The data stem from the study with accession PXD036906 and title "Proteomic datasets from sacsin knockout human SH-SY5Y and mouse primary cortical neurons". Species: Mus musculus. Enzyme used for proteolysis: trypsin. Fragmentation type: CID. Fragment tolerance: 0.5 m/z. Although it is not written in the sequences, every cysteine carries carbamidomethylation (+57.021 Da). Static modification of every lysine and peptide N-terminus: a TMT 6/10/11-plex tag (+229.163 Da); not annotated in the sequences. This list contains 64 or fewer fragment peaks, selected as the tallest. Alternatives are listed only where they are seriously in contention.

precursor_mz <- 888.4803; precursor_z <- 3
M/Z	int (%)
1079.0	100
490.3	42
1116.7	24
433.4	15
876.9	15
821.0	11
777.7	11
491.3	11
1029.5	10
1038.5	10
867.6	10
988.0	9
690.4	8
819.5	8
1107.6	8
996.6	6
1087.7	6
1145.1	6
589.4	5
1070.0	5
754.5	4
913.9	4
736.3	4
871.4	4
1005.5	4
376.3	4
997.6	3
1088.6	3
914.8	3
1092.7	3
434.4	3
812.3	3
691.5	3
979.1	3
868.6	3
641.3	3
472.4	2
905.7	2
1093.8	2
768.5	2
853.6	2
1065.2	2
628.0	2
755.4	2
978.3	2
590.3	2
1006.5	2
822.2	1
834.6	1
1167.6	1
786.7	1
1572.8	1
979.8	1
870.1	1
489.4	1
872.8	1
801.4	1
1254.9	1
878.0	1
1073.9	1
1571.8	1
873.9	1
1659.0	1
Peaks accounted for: 376.3: y1+, 433.4: y2+, 434.4: y2+ 13C, 472.4: y3-H2O+, 490.3: y3+, 491.3: y3+ 13C, 589.4: y4+, 590.3: y4+ 13C, 641.3: b4+, 690.4: y5+, 691.5: y5+ 13C, 754.5: b5+, 755.4: b5+ 13C, 777.7: b13-H2O++, 819.5: y6+, 821.0: b14-H2O++, 867.6: b6+, 868.6: b6+ 13C, 913.9: b15-H2O++, 988.0: b16++, 996.6: b7+, 997.6: b7+ 13C, 1005.5: y7+, 1006.5: y7+ 13C, 1029.5: b17-H2O++ or b17-NH3++, 1038.5: b17++, 1079.0: b18-H2O++, 1087.7: b18++, 1092.7: y8+, 1093.8: y8+ 13C
Best hit: AINILLEGNSDTTSWETVGGK [99%]
Elemental formula: C111[13C]8H193N27[15N]2O39 | Calculated monoisotopic mass: 2662.4220 Da | Precursor mass error: -1.1 ppm | Matched intensity: 74% | Bond coverage: 12 of 20 | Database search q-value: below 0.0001 | Protein: Ubiquitin-associated protein 2 (Ubap2, Q91VX2) | Position in protein: 85-105 | Protein's organism: Mus musculus